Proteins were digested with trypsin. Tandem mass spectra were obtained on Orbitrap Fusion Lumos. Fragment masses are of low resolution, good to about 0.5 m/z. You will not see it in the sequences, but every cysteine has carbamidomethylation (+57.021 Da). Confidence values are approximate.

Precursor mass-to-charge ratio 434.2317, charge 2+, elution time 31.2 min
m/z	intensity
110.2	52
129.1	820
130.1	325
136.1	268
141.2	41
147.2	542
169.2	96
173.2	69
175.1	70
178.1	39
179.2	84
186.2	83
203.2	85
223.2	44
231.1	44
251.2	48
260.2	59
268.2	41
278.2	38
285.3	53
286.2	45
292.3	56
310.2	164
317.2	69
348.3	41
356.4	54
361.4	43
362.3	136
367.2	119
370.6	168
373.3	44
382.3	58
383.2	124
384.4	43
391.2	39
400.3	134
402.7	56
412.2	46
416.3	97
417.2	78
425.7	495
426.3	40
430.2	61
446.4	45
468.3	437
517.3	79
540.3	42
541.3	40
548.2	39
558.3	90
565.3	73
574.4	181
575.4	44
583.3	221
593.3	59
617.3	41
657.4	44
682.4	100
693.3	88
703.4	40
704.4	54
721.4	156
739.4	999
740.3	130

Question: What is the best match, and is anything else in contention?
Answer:
1. KGVDTGYK: 99%

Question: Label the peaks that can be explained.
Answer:
147.2: y1
310.2: y2
367.2: y3
468.3: y4
583.3: y5
682.4: y6
739.4: y7
186.2: b2
285.3: b3
400.3: b4
558.3: b6
721.4: b7
129.1: y1-H2O
565.3: y5-H2O
169.2: b2-NH3
268.2: b3-NH3
382.3: b4-H2O
383.2: b4-NH3
540.3: b6-H2O
703.4: b7-H2O
704.4: b7-NH3
425.7: p-H2O^2+
136.1: Imm-Y
384.4: b4-NH3 13C
740.3: y7 13C